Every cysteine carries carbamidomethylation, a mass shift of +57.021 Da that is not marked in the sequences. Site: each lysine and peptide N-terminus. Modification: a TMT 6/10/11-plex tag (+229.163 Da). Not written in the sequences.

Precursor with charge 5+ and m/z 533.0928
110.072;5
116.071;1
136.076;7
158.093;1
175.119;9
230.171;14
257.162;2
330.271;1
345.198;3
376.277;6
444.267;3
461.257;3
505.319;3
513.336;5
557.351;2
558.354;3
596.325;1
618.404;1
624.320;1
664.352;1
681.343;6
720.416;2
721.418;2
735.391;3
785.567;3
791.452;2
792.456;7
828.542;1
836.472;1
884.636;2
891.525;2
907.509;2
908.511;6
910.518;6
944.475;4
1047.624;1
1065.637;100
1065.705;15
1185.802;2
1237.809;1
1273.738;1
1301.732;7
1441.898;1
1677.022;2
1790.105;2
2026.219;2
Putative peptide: GSSYGVTSTESYKETLHK, 90%
Modifications: only the fixed ones | Cleavages seen: 5 of 17 | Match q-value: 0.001 | Taxon: Homo sapiens | Precursor neutral mass: 2660.428 Da | Order not shown by the fragments: G1-S3, V6-L16
Annotation: 110.072 imm H, 136.076 imm Y, 230.171 tag ion, 376.277 y1, 461.257 b3, 513.336 y2, 596.325 a4, 624.320 b4, 681.343 b5

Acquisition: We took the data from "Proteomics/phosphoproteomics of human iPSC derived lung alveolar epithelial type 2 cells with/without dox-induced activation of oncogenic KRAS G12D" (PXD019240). This sample is of Homo sapiens origin. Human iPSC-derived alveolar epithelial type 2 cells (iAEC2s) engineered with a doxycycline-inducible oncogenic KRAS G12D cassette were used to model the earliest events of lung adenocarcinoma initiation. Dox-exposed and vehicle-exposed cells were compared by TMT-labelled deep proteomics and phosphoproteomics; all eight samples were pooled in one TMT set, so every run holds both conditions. Sample conditions: strain: iPSC line with NKX2-1 GFP and SFTPC tdTomato reporters; material: iPSC-derived alveolar epithelial type 2 cells; genotype: doxycycline-inducible KRAS G12D in AAVS1; extract: whole proteome; tmt mix: doxycycline vs vehicle. Proteins were digested with trypsin. Spectra were acquired on Q Exactive HF-X. Where isotope peaks gave a fragment's charge, it was converted to its singly charged m/z.